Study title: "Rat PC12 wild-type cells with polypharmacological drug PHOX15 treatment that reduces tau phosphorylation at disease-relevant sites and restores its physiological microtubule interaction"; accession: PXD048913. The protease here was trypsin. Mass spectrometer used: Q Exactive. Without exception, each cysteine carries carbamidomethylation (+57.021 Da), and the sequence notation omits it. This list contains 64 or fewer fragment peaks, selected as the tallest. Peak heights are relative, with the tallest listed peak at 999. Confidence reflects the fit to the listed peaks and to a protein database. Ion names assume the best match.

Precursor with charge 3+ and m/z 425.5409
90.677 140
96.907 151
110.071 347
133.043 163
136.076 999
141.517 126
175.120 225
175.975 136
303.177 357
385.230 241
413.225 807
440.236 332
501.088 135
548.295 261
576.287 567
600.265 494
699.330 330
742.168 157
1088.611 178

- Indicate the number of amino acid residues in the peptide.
  A total of 10 residues.

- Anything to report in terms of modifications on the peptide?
  No modifications to list.

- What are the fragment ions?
  175.120: y1 +R; 303.177: y2 +Q; 440.236: y3 +H; 600.265: y4 +C; 699.330: y5 +V; 413.225: b4; 576.287: b5 +Y; 385.230: a4; 548.295: a5; 110.071: immonium H; 133.043: immonium C(cam); 136.076: immonium Y

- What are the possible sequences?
  RGQAYVCHQR
How sure: 0.90

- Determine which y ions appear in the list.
  y1, y2, y3, y4 and y5.

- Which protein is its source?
  Glutamine--tRNA ligase (Qars1, Q66H61), residues 352 to 361; number of other genes with the same peptide: 1.

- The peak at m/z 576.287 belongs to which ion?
  m/z 576.287 = b5; the first 5 residues (RGQAY), charge 1+.

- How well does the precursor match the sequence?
  The error is -7.0 ppm, given a calculated m/z of 425.5439.